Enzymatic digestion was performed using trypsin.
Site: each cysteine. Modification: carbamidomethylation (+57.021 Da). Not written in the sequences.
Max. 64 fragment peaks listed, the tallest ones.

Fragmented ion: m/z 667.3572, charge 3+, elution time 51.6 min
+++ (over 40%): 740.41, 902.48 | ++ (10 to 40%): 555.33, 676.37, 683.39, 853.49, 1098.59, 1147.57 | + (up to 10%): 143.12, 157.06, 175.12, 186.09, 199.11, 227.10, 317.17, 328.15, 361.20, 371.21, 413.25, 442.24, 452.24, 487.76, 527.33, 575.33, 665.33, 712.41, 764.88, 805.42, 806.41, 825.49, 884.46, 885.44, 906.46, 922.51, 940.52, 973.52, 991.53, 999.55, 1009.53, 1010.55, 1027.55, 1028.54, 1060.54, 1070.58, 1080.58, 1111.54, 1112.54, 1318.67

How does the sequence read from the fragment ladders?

Since the precursor at m/z 667.3572 has charge 3+, its neutral mass is 1999.050 Da.

y series, C-terminal residue first, counted from water plus a proton (19.018):
y1 175.12: +156.10 = R
y2 361.20: +186.08 = W
y4 575.33: +214.13 = a mass that would fit L/I + T
y5 676.37: +101.04 = T
y6 805.42: +129.05 = E
y7 902.48: +97.06 = P
y8 973.52: +71.04 = A
y9 1060.54: +87.02 = S
y10 1147.57: +87.03 = S
Remainder from the last y ion to MH+: 852.49 = a gap, not read here

b series, read from the N-terminus, starting from a proton (1.007):
b(n) 442.24: +441.23 = a gap, not read here
b(n) 555.33: +113.09 = L/I
b(n) 683.39: +128.06 = Q
b(n) 740.41: +57.02 = G
b(n) 853.49: +113.08 = L/I
b(n) 940.52: +87.03 = S
b(n) 1027.55: +87.03 = S
b(n) 1098.59: +71.04 = A

Partial sequence: [gap 441.23]LQGLSSAPET[gap 214.13]WR. L is written for L/I.

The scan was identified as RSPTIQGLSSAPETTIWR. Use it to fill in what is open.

Gap 441.23 -> RSPT (441.234)
Gap 214.13 -> TI (214.132)
Total: 1999.049 Da calculated, 1999.050 Da from the precursor.

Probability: 99%
Ions assigned:
y7	902.48
b7	740.41
y5	676.37
b8	853.49
b6	683.39
y10	1147.57
b11	1098.59
b5	555.33
y9	1060.54
b9	940.52
y8	973.52
y6	805.42
b4	442.24
int(PE)	227.10
y1	175.12
y7-H2O	884.46
b9-H2O	922.51
y4	575.33
y2	361.20
int(PT)	199.11
y7-NH3	885.44
a5	527.33
b11-H2O	1080.58
b10	1027.55
a7	712.41
a10	999.55
int(QG)	186.09
int(PET)	328.15